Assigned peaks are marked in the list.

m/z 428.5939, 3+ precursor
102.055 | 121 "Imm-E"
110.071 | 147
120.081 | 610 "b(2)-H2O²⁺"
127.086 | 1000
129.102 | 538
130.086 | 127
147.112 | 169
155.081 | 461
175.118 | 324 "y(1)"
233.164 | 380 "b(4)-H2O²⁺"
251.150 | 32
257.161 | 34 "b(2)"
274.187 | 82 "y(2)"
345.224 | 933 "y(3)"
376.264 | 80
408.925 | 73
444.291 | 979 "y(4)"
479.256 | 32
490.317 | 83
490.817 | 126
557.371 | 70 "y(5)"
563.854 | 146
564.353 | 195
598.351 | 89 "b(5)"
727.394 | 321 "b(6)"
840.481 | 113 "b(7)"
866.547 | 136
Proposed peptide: KQLIDELVAVR
Confidence: very high
Modifications: none
Monoisotopic mass: 1282.7609 Da
Precursor error: -0.8 ppm
Intensity explained: 55%
Bond coverage: 7 of 10
Measured neutral mass: 1282.760 Da
Order taken from the database: K1-Q2, L3-D5

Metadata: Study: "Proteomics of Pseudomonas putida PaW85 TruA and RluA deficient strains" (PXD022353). The biological source of the sample is Pseudomonas putida KT2440. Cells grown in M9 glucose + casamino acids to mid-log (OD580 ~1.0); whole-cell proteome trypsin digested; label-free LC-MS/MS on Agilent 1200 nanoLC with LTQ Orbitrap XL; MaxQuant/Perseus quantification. Experimental condition: strain: PaW85 (KT2440 isogenic); material: whole cells; genotype: rluA deletion; medium: M9 glucose + casamino acids; time: mid-log phase. Digestion was done with trypsin. Acquisition was done on LTQ Orbitrap XL.